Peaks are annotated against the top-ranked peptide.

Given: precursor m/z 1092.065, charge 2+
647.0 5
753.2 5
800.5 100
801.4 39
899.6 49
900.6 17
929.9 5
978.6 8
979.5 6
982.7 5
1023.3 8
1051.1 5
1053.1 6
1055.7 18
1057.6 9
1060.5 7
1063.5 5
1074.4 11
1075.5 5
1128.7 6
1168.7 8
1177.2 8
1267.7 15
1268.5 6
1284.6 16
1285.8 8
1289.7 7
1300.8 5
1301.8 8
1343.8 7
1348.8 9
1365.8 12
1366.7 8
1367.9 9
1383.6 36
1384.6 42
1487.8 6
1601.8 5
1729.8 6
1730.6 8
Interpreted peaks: y7 (800.5), y8 +V (899.6), y10 +GV (1055.7), y12 +NM (1300.8), y15 +DGE (1601.8), y17 +GA (1729.8), y19^2+ +LI (978.6), b11 (1128.7), b13 +GV (1284.6), b14 +V (1383.6), b13-NH3 (1267.7), b14-H2O (1365.8), y11-H2O or b12-NH3 (1168.7), y7 iso1 (801.4), y8 iso1 (900.6), y17 iso1 (1730.6)
Best match: VQLIGADGENMGVVPTDQALR, 90%
Mods: none; Monoisotopic mass: 2182.1052 Da; Matched intensity: 64%; Cleavages seen: 7 of 20; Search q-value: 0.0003; Protein's organism: Rhizobium leguminosarum; Measured neutral mass: 2182.115 Da; Order not shown by the fragments: V1-Q2, G5-A6, D7-E9, N10-M11, G12-V13, P15-R21

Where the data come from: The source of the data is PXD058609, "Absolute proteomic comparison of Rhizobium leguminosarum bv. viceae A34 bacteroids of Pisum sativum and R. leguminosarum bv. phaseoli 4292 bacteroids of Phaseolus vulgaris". Conditions of this sample: material: root nodule bacteroids. Enzyme: trypsin. Instrument and fragmentation method: LTQ Orbitrap, CID. Low-resolution MS/MS; allow 0.5 m/z on fragment masses.